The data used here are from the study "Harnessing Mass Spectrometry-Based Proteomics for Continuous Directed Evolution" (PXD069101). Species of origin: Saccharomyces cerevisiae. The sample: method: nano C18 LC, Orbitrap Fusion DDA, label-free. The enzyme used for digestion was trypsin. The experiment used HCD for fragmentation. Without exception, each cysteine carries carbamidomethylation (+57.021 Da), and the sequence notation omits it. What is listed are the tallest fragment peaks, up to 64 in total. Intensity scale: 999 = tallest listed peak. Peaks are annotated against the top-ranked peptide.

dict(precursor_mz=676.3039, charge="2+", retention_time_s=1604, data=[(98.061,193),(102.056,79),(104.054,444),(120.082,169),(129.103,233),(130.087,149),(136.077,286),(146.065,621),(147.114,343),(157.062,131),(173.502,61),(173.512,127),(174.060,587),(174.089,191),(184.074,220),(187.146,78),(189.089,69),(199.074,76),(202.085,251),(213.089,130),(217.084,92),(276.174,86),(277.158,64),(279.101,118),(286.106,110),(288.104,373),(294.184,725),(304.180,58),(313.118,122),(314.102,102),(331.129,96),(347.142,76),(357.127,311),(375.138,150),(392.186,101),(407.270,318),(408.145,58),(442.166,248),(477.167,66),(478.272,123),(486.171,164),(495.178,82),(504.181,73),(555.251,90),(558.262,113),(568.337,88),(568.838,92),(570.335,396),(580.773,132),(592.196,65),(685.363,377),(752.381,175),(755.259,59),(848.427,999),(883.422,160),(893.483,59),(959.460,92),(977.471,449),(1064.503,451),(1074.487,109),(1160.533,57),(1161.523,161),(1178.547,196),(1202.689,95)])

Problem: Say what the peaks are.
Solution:
- Imm-E, 102.056
- Imm-M, 104.054
- Imm-F, 120.082
- y1-H2O, 129.103
- y1-NH3, 130.087
- Imm-Y, 136.077
- a1, 146.065
- y1, 147.114
- b1, 174.060
- int. NS-CO, 174.089
- int. NS-H2O, 184.074
- int. SE-CO, 189.089
- int. SE-H2O, 199.074
- int. NS, 202.085
- int. SE, 217.084
- y2-H2O, 276.174
- y2-NH3, 277.158
- int. YD, 279.101
- b2, 288.104
- y2, 294.184
- int. NSE-H2O, 313.118
- int. NSE, 331.129
- a3, 347.142
- b3-H2O, 357.127
- b3, 375.138
- int. DYL, 392.186
- y3, 407.270
- int. EYD, 408.145
- int. YDY, 442.166
- b4-H2O, 486.171
- int. SEYD, 495.178
- b4, 504.181
- int. YDYL, 555.251
- y4, 570.335
- y9-H2O++, 580.773
- y5, 685.363
- y6, 848.427
- y7-H2O, 959.460
- y7, 977.471
- y8, 1064.503
- y9-H2O, 1160.533
- y9-NH3, 1161.523
- y9, 1178.547

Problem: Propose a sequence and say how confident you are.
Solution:
1. (ac)-MNSEYDYLFK (prob. 0.99)